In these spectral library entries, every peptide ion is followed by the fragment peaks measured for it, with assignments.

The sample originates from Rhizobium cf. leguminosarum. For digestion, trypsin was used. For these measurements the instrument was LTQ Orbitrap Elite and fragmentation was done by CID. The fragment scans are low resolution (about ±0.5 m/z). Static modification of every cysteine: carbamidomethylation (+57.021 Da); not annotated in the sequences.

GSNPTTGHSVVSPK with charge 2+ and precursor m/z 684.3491
243.9,6
331.0,14 (y3)
430.2,6 (y4)
447.0,4
510.0,5
512.0,4
523.0,4
537.2,7
538.2,7
546.2,15 (y11-H2O^2)
546.6,12
555.2,100 (y11^2)
555.7,50
603.6,6
612.3,24 (y12^2)
612.7,17
616.2,13 (y6)
617.2,4 (y6 iso1)
657.7,7
661.2,9
666.2,30
666.6,26
667.2,12
675.3,41 (precursor-H2O^2)
675.7,39
752.2,9 (b8)
753.3,10 (y7)
810.3,26 (y8)
811.4,8 (y8 iso1)
911.4,15 (y9)
912.3,7 (y9 iso1)
938.2,6 (b10)
1012.4,6 (y10)
1037.4,18 (b11)
1038.4,7 (b11 iso1)
1106.4,7 (b12-H2O)
1109.5,23 (y11)
1110.5,8 (y11 iso1)
1124.4,12 (b12)
1125.4,5 (b12 iso1)
Match probability: 0.99